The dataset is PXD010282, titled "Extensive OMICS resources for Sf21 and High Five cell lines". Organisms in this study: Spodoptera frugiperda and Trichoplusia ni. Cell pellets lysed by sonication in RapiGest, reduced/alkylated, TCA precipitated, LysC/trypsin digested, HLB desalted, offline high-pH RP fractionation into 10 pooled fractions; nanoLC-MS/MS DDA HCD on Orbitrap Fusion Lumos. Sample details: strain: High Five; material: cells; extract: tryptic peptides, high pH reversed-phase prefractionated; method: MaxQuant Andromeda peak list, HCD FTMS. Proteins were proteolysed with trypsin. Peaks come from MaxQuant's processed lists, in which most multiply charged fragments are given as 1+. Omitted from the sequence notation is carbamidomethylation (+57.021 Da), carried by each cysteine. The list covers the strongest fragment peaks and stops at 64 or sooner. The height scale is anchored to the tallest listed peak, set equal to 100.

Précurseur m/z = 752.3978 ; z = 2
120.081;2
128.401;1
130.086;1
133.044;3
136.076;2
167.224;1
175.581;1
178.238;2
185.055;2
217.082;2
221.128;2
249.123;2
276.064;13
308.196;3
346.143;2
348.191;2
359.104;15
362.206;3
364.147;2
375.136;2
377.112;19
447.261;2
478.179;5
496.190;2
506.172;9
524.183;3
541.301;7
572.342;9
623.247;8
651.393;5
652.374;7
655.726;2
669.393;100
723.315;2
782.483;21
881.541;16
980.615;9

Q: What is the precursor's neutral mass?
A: Applying (m/z − 1.00728) × 2 yields 1502.781 Da.

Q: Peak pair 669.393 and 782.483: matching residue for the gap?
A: The residue mass of leucine or isoleucine (L/I) is 113.084, which matches the gap of 113.090.

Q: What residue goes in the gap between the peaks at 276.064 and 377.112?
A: The peaks are 101.048 apart, matching threonine (T) with residue mass 101.048.

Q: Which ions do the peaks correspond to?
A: 362.21 is y(3); 572.34 is y(5); 669.39 is y(6); 782.48 is y(7); 881.54 is y(8); 980.62 is y(9); 276.06 is b(2); 377.11 is b(3); 524.18 is b(4); 623.25 is b(5); 130.09 is y(1)-NH3; 651.39 is y(6)-H2O; 652.37 is y(6)-NH3; 359.10 is b(3)-H2O; 506.17 is b(4)-H2O; 133.04 is a(1); 496.19 is a(4); 217.08 is int DT; 221.13 is int TF-CO; 249.12 is int TF; 308.20 is int LPP; 348.19 is int TFV; 447.26 is int TFVV; 120.08 is Imm-F

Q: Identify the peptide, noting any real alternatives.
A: CDTFVVLPPLTNK (confidence 0.99)

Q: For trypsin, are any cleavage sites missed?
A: No missed sites.

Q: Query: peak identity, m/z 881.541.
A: mz=881.541; ion=y(8); description=the last 8 residues (VLPPLTNK), charge 1+

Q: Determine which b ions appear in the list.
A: b2, b3, b4 and b5.

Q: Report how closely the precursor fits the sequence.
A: The theoretical m/z is 752.3974, which gives an error of +0.5 ppm.